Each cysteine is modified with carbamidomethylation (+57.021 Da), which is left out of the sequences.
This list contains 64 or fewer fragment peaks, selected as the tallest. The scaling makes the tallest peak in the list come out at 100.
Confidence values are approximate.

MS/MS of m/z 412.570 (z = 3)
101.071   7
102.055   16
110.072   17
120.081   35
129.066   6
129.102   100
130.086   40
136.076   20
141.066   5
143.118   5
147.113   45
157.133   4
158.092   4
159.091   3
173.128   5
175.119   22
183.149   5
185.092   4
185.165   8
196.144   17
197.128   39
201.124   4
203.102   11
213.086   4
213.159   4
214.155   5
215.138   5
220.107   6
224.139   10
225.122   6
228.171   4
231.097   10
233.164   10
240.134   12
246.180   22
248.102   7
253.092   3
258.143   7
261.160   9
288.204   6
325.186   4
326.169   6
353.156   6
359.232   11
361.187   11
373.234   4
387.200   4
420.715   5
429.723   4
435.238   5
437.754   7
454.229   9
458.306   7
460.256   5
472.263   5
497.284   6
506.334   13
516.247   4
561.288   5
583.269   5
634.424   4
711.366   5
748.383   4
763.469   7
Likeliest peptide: QLTEEKFIVK as its M+1 isotope (strong)
Modified residues: none
Intensity explained: 52%
Cleavages seen: 6 of 9
Neutral mass: 1234.688 Da (M+1 peak)
Fragment assignments:
m/z 147.11: y1
m/z 246.18: y2
m/z 506.33: y4
m/z 634.42: y5
m/z 763.47: y6
m/z 497.28: y8^2+
m/z 129.10: y1-18
m/z 130.09: y1-17
m/z 228.17: y2-18
m/z 373.23: y6-18^2+
m/z 437.75: y7-18^2+
m/z 224.14: b2-18
m/z 225.12: b2-17
m/z 325.19: b3-18
m/z 326.17: b3-17
m/z 454.23: b4-18
m/z 583.27: b5-18
m/z 711.37: b6-18
m/z 429.72: b7-18^2+
m/z 101.07: a1
m/z 214.16: a2
m/z 102.06: E immonium
m/z 120.08: F immonium

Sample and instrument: The origin of the sample is Homo sapiens. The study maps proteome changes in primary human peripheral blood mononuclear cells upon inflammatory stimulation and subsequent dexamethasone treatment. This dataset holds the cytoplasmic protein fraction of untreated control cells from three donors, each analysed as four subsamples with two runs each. Sample conditions: material: peripheral blood mononuclear cells; treatment: untreated control; extract: cytoplasmic proteins; method: LC-MS/MS, Q Exactive. Peptides were produced with trypsin as the protease. Frag. method: HCD.